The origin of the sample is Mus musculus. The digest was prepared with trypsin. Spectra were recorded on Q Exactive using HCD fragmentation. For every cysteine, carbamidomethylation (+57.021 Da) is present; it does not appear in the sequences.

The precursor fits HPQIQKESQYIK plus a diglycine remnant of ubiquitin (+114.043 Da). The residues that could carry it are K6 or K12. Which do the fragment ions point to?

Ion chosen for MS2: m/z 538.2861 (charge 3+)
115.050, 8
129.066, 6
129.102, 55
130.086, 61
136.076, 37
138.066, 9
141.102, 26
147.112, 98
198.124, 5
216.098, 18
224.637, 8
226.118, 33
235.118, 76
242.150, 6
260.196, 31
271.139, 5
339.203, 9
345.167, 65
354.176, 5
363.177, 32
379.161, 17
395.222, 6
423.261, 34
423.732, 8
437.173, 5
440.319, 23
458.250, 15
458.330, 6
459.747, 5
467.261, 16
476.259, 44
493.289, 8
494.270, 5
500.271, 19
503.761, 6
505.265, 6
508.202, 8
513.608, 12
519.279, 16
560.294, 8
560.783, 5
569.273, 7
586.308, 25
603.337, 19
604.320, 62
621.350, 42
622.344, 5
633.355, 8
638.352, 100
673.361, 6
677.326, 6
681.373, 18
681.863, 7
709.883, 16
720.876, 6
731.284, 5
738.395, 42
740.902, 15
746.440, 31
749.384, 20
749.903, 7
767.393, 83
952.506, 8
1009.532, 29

The site is K6, that is, HPQIQK[GG]ESQYIK. K6, not K12, is consistent with y1 at 147.112, y5 at 638.352 and y6 at 767.393.

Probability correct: 99%
Peaks accounted for:
- 129.102: y1-H2O
- 130.086: y1-NH3
- 136.076: Imm-Y
- 147.112: y1
- 198.124: int(PQ-CO)
- 216.098: int(SQ)
- 226.118: int(PQ)
- 235.118: b2
- 242.150: int(QI)
- 260.196: y2
- 339.203: int(PQI)
- 345.167: b3-H2O
- 363.177: b3
- 379.161: int(SQY)
- 423.261: y3
- 423.732: b6 2+
- 458.250: b4-H2O
- 467.261: int(PQIQ)
- 476.259: b4
- 505.265: y7 2+
- 508.202: int(ESQY)
- 560.294: y8-H2O 2+
- 560.783: y8-NH3 2+
- 586.308: b5-H2O
- 604.320: b5
- 638.352: y5
- 677.326: b10 2+
- 738.395: y11 2+
- 749.384: y6-H2O
- 767.393: y6
- 1009.532: y7